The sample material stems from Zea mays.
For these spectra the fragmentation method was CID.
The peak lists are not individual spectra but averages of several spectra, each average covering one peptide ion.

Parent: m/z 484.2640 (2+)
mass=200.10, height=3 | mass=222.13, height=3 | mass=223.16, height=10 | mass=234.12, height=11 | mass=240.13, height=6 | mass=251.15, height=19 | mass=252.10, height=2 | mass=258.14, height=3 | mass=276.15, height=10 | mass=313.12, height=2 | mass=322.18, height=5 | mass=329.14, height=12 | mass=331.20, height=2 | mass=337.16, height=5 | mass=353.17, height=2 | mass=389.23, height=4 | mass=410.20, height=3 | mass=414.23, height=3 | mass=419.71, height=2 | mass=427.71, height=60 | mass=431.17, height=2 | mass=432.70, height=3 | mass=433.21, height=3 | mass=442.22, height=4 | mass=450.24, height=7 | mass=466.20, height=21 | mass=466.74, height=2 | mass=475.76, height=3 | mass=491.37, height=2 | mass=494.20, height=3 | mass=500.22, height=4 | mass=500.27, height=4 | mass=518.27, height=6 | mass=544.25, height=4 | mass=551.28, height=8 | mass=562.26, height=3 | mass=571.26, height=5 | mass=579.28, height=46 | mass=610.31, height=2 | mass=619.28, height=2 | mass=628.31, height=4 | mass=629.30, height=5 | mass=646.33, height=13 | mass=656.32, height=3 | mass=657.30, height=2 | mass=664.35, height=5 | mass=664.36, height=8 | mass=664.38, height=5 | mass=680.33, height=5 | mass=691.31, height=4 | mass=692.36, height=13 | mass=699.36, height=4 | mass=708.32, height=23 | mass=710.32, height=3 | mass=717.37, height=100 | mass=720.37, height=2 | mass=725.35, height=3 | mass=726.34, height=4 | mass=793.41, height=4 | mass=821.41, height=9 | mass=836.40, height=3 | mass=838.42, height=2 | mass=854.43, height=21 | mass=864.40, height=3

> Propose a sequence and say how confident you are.
IHAQELEK, 0.99

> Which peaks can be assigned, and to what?
AQ internal (200.10) | a2 (223.16) | b2 (251.15) | y2-H2O (258.14) | y2 (276.15) | b3 (322.18) | AQE internal (329.14) | HAQ internal (337.16) | y3 (389.23) | y7(2+) (427.71) | b4-NH3 (433.21) | AQEL internal (442.22) | b4 (450.24) | HAQE internal (466.20) | QELE internal (500.22) | y4-H2O (500.27) | y4 (518.27) | a5 (551.28) | b5 (579.28) | y5 (646.33) | a6 (664.36) | b6 (692.36) | y6-H2O (699.36) | y6 (717.37) | a7 (793.41) | b7 (821.41) | y7 (854.43)

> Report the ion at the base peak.
m/z 717.37 is identified as y6, representing the last 6 residues (AQELEK), charge 1+.

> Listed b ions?
b2, b3, b4, b5, b6 and b7.